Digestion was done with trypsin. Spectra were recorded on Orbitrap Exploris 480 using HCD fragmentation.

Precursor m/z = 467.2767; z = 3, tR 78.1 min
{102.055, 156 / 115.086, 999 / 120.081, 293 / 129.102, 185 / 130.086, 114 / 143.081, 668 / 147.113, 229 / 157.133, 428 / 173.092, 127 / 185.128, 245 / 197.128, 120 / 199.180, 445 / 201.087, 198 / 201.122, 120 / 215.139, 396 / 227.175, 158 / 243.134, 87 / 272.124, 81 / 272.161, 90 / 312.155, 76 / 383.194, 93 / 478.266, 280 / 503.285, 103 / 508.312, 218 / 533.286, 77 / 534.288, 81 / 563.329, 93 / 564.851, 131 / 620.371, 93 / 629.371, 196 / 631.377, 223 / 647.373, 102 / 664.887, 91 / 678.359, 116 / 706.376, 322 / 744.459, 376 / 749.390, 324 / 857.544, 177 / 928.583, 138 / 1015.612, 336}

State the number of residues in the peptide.
Residues: 13.

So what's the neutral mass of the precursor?
Mass (neutral) 1398.808 Da, computed as (m/z − 1.00728) × 3.

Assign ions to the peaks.
102.055 (immonium E); 115.086 (a(2)); 129.102 (y(1)-H2O); 130.086 (y(1)-NH3); 143.081 (b(2)); 147.113 (y(1)); 157.133 (internal AI-CO); 173.092 (internal AE-CO); 185.128 (internal AI); 199.180 (internal IL-CO); 201.087 (internal AE); 201.122 (internal IS); 215.139 (internal EI-CO); 227.175 (internal IL); 243.134 (internal EI); 272.124 (b(3)); 272.161 (internal ISA); 503.285 (y(4)); 508.312 (y(9)++); 564.851 (y(10)++); 620.371 (y(11)-H2O++); 629.371 (y(11)++); 631.377 (y(5)); 664.887 (y(12)++); 744.459 (y(6)); 857.544 (y(7)); 928.583 (y(8)); 1015.612 (y(9))

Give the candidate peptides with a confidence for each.
AAEISAILKDQIK 0.99

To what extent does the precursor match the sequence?
m/z calculated: 467.2767. Resulting error: 0.0 ppm.

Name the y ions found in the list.
y1, y4, y5, y6, y7, y8, y9, y10, y11 and y12.